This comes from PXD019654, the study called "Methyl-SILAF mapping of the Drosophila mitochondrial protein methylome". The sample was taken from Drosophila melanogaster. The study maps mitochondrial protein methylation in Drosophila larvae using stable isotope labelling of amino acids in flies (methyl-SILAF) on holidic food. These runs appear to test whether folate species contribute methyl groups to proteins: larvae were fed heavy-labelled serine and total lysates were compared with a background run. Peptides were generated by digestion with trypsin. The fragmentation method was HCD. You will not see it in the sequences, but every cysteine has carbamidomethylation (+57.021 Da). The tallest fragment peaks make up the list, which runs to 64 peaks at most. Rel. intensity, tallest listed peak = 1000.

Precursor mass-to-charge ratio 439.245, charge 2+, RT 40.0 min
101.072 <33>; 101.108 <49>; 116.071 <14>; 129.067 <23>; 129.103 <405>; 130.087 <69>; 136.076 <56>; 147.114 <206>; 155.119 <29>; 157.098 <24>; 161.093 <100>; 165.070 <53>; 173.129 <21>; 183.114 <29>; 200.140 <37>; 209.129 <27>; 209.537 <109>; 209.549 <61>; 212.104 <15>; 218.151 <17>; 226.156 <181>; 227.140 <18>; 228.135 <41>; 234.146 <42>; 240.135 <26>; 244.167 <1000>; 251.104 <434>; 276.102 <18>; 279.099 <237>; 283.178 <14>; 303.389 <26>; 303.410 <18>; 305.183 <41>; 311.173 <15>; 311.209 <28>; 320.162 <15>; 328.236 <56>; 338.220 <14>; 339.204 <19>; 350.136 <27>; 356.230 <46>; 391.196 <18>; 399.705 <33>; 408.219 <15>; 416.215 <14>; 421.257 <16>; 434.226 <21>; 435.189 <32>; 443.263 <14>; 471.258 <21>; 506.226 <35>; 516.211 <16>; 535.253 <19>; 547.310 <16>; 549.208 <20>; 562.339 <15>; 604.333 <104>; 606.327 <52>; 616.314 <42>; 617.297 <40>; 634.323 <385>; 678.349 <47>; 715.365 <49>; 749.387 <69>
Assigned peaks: 244.167 [y2], 251.104 [int. YD-CO], 129.103 [y1-H2O], 634.323 [b6], 279.099 [int. YD], 147.114 [y1], 226.156 [y2-H2O], 130.087 [y1-NH3], 749.387 [y7], 136.076 [immonium Y], 328.236 [a4], 606.327 [a6], 101.108 [a1], 678.349 [y6], 356.230 [b4], 616.314 [b6-H2O], 228.135 [int. AGV], 617.297 [b6-NH3], 200.140 [b2], 101.072 [int. AG-CO], 435.189 [int. GVYD], 183.114 [b2-NH3], 240.135 [b3-NH3], 157.098 [int. GV], 129.067 [int. AG], 339.204 [b4-NH3], 227.140 [y2-NH3], 320.162 [int. GVY], 338.220 [b4-H2O]
Call: KAGVYDPK, almost certain
Modifications: none
Elemental formula: C40H64N10O12
Calculated mass: 876.4705 Da
Explained intensity: 77%
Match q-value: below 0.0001
From protein: Malate dehydrogenase, mitochondrial (Mdh2, Q9VEB1)
Residues: 157-164
Neutral mass: 876.475 Da